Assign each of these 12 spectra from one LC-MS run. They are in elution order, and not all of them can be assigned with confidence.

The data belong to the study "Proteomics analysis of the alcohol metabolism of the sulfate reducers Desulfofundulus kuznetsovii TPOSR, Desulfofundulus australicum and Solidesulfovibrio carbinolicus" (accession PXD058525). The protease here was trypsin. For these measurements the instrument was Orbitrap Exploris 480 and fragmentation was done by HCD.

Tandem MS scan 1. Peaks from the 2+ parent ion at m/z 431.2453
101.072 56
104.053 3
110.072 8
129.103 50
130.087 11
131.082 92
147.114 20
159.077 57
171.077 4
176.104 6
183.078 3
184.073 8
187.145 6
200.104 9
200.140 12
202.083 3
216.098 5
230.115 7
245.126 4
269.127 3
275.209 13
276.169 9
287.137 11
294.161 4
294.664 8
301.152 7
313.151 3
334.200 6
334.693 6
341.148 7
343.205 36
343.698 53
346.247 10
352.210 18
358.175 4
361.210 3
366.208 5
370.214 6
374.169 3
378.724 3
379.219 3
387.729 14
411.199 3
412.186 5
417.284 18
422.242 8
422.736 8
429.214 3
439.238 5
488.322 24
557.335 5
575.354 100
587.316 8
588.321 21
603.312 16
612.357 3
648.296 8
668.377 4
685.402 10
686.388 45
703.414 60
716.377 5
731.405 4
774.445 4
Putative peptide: SAQSAAAKK
Reliability: 99%
Bonds covered: 8 of 8
Protein match: ATP synthase subunit b (atpF, A0A4P6HQP9)
Measured neutral mass: 860.476 Da
Peak annotations: 575.354 [y6] | 131.082 [a2] | 703.414 [y7] | 159.077 [b2] | 101.072 [immonium Q] | 343.698 [y7-NH3 2+] | 129.103 [y1-H2O] | 686.388 [y7-NH3] | 343.205 [y7-H2O 2+] | 488.322 [y5] | 147.114 [y1] | 352.210 [y7 2+] | 417.284 [y4] | 387.729 [y8 2+] | 275.209 [y2] | 200.140 [internal-AK] | 287.137 [b3] | 130.087 [y1-NH3] | 685.402 [y7-H2O] | 346.247 [y3] | 200.104 [internal-AQ] | 422.736 [prec-NH3 2+] | 422.242 [prec-H2O 2+] | 230.115 [internal-SAA] | 301.152 [internal-SAAA] | 216.098 [internal-QS] | 774.445 [y8] | 358.175 [internal-AQSA] | 269.127 [b3-H2O] | 378.724 [y8-H2O 2+] | 374.169 [b4] | 379.219 [y8-NH3 2+]

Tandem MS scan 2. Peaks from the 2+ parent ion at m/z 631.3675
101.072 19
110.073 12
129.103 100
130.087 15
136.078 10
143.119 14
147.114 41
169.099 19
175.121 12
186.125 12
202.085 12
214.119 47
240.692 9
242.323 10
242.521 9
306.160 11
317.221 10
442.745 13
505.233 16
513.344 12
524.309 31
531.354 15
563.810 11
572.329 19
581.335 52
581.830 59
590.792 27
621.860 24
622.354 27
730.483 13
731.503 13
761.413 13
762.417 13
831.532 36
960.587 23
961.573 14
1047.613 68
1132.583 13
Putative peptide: VNSETAKTLGLK at M+1
Reliability: 99%
Bonds covered: 8 of 11
Protein match: Molybdopterin oxidoreductase (C3Y92_08225, A0A4P6HJE4)
Measured neutral mass: 1260.720 Da (M+1 peak)
Peak annotations: 129.103 [y1-H2O] | 1047.613 [y10] | 581.335 [y11 2+] | 214.119 [b2] | 147.114 [y1] | 831.532 [y8] | 524.309 [y10 2+] | 622.354 [prec-NH3 2+] | 621.860 [prec-H2O 2+] | 960.587 [y9] | 572.329 [y11-H2O 2+] | 130.087 [y1-NH3] | 531.354 [y5] | 730.483 [y7] | 513.344 [y5-H2O] | 186.125 [a2] | 202.085 [internal-NS] | 317.221 [y3]

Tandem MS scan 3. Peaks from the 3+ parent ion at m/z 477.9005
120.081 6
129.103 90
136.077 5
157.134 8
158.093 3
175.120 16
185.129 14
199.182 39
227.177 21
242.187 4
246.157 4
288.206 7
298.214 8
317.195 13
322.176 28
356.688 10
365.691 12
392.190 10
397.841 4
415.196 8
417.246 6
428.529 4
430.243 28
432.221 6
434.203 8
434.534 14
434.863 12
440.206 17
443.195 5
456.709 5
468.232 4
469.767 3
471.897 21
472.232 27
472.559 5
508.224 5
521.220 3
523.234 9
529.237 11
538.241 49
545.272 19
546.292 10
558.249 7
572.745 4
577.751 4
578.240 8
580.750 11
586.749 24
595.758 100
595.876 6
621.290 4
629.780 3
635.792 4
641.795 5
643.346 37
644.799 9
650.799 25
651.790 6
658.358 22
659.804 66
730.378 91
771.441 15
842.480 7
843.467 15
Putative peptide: LKDYELSLDAAR and a calcium ion in place of two protons (+37.947 Da), position not fixed by the fragments
Reliability: 90%
Protein match: ATP synthase subunit b (atpF, A0A4P6HQP9)
Measured neutral mass: 1430.680 Da
Peak annotations: 595.758 [y10 2+] | 659.804 [y11 2+] | 538.241 [y9 2+] | 472.232 [prec-H2O 3+ isotope] | 650.799 [y11-H2O 2+] | 586.749 [y10-H2O 2+] | 471.897 [prec-H2O 3+] | 440.206 [y11 3+] | 175.120 [y1] | 317.195 [y3] | 529.237 [y9-H2O 2+] | 392.190 [y7 2+] | 558.249 [b9 2+] | 136.077 [immonium Y] | 456.709 [y8 2+] | 242.187 [b2] | 246.157 [y2] | 158.093 [y1-NH3]

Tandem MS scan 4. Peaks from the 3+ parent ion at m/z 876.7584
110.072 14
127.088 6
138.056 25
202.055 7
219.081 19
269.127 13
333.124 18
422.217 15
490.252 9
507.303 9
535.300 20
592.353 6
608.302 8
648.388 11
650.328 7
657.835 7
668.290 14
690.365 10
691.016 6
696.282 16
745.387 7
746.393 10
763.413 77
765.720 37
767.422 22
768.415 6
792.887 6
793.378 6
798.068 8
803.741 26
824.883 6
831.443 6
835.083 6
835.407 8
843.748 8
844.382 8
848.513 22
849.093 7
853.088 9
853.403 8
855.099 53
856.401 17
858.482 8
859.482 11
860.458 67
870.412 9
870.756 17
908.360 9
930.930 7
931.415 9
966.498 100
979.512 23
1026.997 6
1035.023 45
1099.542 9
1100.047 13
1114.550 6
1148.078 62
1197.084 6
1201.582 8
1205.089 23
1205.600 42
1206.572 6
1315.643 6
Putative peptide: AM(+15.99)NPEHPDLRGTAQNPDIFFQGR at M+1
Reliability: 90%
Bonds covered: 8 of 22
Protein match: Pyruvate:ferredoxin oxidoreductase (nifJ, A0A4P6HK05)
Measured neutral mass: 2627.253 Da (M+1 peak)
Peak annotations: 966.498 [y17 2+] | 860.458 [y15 2+] | 1148.078 [y20 2+] | 1035.023 [y18 2+] | 1205.600 [y21 2+ isotope] | 765.720 [y20 3+] | 1205.089 [y21 2+] | 979.512 [y8] | 767.422 [y6] | 219.081 [b2] | 333.124 [b3] | 870.756 [prec-NH3 3+] | 696.282 [b6] | 110.072 [immonium H] | 668.290 [a6] | 1100.047 [y19 2+ isotope] | 269.127 [b3-CH4SO] | 490.252 [y8 2+] | 908.360 [b8] | 870.412 [prec-H2O 3+] | 1099.542 [y19 2+] | 930.930 [b17 2+] | 824.883 [b15 2+]

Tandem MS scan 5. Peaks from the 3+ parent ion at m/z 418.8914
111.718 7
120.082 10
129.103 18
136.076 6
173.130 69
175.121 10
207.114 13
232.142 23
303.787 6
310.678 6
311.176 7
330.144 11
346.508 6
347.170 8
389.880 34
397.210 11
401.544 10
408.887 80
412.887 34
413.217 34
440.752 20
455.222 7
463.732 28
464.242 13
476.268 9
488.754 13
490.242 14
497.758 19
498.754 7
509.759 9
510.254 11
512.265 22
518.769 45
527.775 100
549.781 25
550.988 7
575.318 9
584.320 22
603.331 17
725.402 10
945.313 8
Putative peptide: SLKAPLIFDGR and a calcium ion in place of two protons (+37.947 Da), position not fixed by the fragments
Reliability: 90%
Protein match: UDP-glucose 6-dehydrogenase (C3Y92_12650, A0A4P6I2H5)
Measured neutral mass: 1253.652 Da
Peak annotations: 527.775 [y9 2+] | 173.130 [a2] | 518.769 [y9-H2O 2+] | 413.217 [prec-NH3 3+] | 412.887 [prec-H2O 3+] | 389.880 [y10 3+] | 463.732 [y8 2+] | 232.142 [y2] | 584.320 [y10 2+] | 512.265 [b9 2+] | 175.121 [y1] | 120.082 [immonium F] | 575.318 [y10-H2O 2+] | 455.222 [y8-NH3 2+]

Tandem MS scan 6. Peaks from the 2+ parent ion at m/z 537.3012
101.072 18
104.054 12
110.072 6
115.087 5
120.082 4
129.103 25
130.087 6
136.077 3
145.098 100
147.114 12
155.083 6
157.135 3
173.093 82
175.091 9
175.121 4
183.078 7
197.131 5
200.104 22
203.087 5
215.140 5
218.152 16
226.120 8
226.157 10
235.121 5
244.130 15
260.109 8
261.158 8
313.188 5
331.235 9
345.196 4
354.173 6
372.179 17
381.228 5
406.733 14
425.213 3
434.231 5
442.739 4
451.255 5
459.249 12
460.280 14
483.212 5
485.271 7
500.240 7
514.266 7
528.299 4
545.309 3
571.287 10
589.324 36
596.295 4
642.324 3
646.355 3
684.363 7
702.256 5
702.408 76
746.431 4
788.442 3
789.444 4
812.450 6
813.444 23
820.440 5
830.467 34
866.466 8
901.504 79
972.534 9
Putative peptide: TAAQIEEIAK
Reliability: 99%
Bonds covered: 9 of 9
Protein match: Large ribosomal subunit protein uL11 (rplK, A0A4P6HJY7)
Measured neutral mass: 1072.588 Da
Peak annotations: 145.098 [a2] | 173.093 [b2] | 901.504 [y8] | 702.408 [y6] | 589.324 [y5] | 830.467 [y7] | 129.103 [y1-H2O] | 813.444 [y7-NH3] | 200.104 [internal-AQ] | 101.072 [immonium Q] | 372.179 [internal-IEE] | 218.152 [y2] | 244.130 [b3] | 460.280 [y4] | 406.733 [y7-H2O 2+] | 147.114 [y1] | 972.534 [y9] | 331.235 [y3] | 226.120 [b3-H2O] | 500.240 [internal-QIEE] | 485.271 [b5] | 155.083 [b2-H2O] | 130.087 [y1-NH3] | 812.450 [y7-H2O] | 313.188 [internal-AQI] | 451.255 [y8 2+] | 528.299 [prec-H2O 2+] | 442.739 [y8-NH3 2+]

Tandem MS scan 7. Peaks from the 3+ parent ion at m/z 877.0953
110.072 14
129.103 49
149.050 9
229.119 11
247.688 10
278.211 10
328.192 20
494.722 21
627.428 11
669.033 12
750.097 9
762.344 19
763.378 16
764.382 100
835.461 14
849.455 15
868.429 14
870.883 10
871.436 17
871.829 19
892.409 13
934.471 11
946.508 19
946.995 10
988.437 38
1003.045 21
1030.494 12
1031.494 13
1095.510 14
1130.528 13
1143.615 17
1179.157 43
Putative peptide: LDVLEYISHGGGKEAAPEGAGSGEER at M+1
Reliability: 60%
Also possible: anything else - 40%
Measured neutral mass: 2628.264 Da (M+1 peak)
Peak annotations: 988.437 [y10] | 494.722 [y10 2+] | 328.192 [b3] | 762.344 [y8] | 110.072 [immonium H] | 1130.528 [y12] | 229.119 [b2]

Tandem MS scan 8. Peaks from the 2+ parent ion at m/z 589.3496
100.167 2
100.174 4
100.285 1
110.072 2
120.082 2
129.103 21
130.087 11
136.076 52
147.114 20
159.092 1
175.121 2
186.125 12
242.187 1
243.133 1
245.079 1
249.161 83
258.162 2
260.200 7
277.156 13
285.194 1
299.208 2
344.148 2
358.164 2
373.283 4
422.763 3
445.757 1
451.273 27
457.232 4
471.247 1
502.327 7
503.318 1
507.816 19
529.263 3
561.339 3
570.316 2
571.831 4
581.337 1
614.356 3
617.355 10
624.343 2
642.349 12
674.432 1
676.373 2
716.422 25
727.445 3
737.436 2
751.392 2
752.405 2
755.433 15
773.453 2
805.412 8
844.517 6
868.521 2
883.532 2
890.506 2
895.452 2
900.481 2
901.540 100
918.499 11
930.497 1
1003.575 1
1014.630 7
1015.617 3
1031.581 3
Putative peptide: YIGKVDELLK
Reliability: 99%
Bonds covered: 9 of 9
Protein match: Uncharacterized protein (C3Y92_17685, A0A4P6HQB5)
Measured neutral mass: 1176.685 Da
Peak annotations: 901.540 [y8] | 249.161 [a2] | 136.076 [immonium Y] | 451.273 [y8 2+] | 716.422 [y6] | 129.103 [y1-H2O] | 147.114 [y1] | 507.816 [y9 2+] | 277.156 [b2] | 186.125 [internal-GK] | 918.499 [b8] | 130.087 [y1-NH3] | 617.355 [y5] | 805.412 [b7] | 502.327 [y4] | 1014.630 [y9] | 260.200 [y2] | 844.517 [y7] | 457.232 [internal-VDEL] | 373.283 [y3] | 1031.581 [b9] | 422.763 [y7 2+] | 561.339 [b5] | 676.373 [b6] | 890.506 [a8] | 883.532 [y8-H2O] | 344.148 [internal-VDE] | 358.164 [internal-DEL] | 299.208 [internal-IGK] | 900.481 [b8-H2O] | 245.079 [internal-DE] | 471.247 [internal-DELL] | 285.194 [internal-GKV] | 243.133 [internal-EL] | 242.187 [y2-H2O]

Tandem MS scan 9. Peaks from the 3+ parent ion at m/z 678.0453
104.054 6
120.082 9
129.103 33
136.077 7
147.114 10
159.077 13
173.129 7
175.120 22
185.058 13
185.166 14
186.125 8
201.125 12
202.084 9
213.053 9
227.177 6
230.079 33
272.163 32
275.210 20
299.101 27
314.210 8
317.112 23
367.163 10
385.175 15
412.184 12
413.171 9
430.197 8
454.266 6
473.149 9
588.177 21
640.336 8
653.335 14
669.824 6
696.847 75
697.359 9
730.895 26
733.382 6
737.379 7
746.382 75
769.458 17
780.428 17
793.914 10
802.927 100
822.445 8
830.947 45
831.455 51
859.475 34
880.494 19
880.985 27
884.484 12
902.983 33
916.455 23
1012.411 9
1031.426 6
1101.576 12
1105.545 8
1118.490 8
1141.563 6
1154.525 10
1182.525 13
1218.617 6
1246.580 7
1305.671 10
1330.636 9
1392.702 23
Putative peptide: TGLVTVGGKLDKELQWMR at M+1
Reliability: 99%
Bonds covered: 9 of 17
Protein match: Uncharacterized protein (C3Y92_10490, A0A4V0YRE2)
Measured neutral mass: 2031.114 Da (M+1 peak)
Peak annotations: 831.455 [y14 2+ isotope] | 830.947 [y14 2+] | 272.163 [b3] | 730.895 [y12 2+] | 175.120 [y1] | 880.494 [y15 2+] | 780.428 [y13 2+] | 159.077 [b2] | 1105.545 [y8] | 822.445 [y14-NH3 2+] | 104.054 [immonium M] | 1218.617 [y9] | 454.266 [b5-H2O] | 733.382 [y5]

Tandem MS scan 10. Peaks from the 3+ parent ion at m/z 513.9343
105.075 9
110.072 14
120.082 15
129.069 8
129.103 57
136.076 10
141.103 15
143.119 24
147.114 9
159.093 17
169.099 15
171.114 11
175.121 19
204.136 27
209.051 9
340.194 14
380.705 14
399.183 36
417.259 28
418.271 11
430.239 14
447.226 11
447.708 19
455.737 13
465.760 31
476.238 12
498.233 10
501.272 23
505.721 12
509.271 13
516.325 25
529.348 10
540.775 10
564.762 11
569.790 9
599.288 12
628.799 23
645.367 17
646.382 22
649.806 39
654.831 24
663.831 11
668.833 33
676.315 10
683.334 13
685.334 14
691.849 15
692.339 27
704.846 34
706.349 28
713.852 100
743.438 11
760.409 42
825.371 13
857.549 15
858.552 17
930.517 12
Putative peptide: LGIQAFEPTLVEGK, carrying a calcium ion in place of two protons (+37.947 Da) at an undetermined site
Reliability: 90%
Protein match: DNA-directed RNA polymerase subunit beta' (rpoC, A0A4P6HIE3)
Measured neutral mass: 1538.781 Da
Peak annotations: 713.852 [y13 2+] | 129.103 [y1-H2O] | 704.846 [y13-H2O 2+] | 204.136 [y2] | 143.119 [a2] | 628.799 [y11 2+] | 646.382 [y6] | 120.082 [immonium F] | 476.238 [y13 3+] | 743.438 [y7] | 171.114 [b2] | 147.114 [y1]

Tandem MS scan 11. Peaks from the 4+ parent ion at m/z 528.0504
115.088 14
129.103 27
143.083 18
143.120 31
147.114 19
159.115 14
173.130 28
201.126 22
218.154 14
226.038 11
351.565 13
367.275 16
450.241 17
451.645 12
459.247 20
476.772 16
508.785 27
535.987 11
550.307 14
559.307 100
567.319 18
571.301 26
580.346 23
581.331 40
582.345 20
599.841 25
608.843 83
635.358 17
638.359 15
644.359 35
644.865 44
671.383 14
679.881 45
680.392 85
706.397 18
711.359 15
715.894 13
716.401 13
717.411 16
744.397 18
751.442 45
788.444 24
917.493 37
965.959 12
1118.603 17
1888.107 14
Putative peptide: ILS(-18.01)VGEVAAAVTVEAHKFSAK
Reliability: 50%
Also possible: ILSVGE(-18.01)VAAAVTVEAHKFSAK - 30%; anything else - 20%
The site of the modification is ambiguous.
Measured neutral mass: 2108.172 Da
Peak annotations (best match): 559.307 [y10 2+] | 680.392 [b7] | 608.843 [y11 2+] | 751.442 [b8] | 679.881 [y13 2+] | 644.865 [y12 2+ isotope] | 581.331 [b6] | 917.493 [y8] | 644.359 [y12 2+] | 508.785 [y9 2+] | 129.103 [y1-H2O] | 599.841 [y11-H2O 2+] | 788.444 [y7] | 580.346 [y5] | 201.126 [y2-NH3] | 459.247 [y8 2+] | 147.114 [y1] | 706.397 [y14-H2O 2+] | 143.083 [internal-AA] | 635.358 [y12-H2O 2+] | 450.241 [y8-H2O 2+] | 717.411 [y6] | 115.088 [internal-AA-CO] | 550.307 [y10-H2O 2+] | 218.154 [y2]

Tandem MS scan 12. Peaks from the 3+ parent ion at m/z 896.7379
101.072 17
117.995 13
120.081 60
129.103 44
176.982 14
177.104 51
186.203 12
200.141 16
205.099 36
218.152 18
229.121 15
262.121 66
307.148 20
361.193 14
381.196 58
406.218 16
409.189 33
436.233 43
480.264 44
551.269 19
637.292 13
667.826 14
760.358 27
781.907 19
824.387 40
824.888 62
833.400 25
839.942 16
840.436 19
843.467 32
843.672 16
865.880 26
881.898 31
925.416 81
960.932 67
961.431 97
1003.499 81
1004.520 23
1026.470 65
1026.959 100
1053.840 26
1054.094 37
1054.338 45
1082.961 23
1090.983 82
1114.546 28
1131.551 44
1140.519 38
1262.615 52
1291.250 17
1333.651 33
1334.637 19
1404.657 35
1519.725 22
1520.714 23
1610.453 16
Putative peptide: GFGFVEMASDGADAAMQGLN(-17.03)GKDFGGR
Reliability: 70%
Also possible: anything else - 30%
Measured neutral mass: 2687.192 Da
Peak annotations: 961.431 [y20 2+ isotope] | 1090.983 [y22 2+] | 1003.499 [y10] | 925.416 [y19 2+] | 960.932 [y20 2+] | 262.121 [b3] | 1026.470 [y21 2+] | 824.888 [y17 2+ isotope] | 120.081 [immonium F] | 381.196 [a4] | 1262.615 [y12] | 177.104 [a2] | 1131.551 [y11] | 436.233 [y4] | 824.387 [y17 2+] | 1140.519 [y23 2+] | 205.099 [b2] | 1404.657 [y14] | 409.189 [b4] | 1333.651 [y13] | 881.898 [y18 2+] | 1114.546 [y11-NH3] | 760.358 [y15 2+] | 833.400 [y8] | 1519.725 [y15] | 551.269 [y5] | 101.072 [immonium Q] | 229.121 [internal-VE] | 637.292 [b6]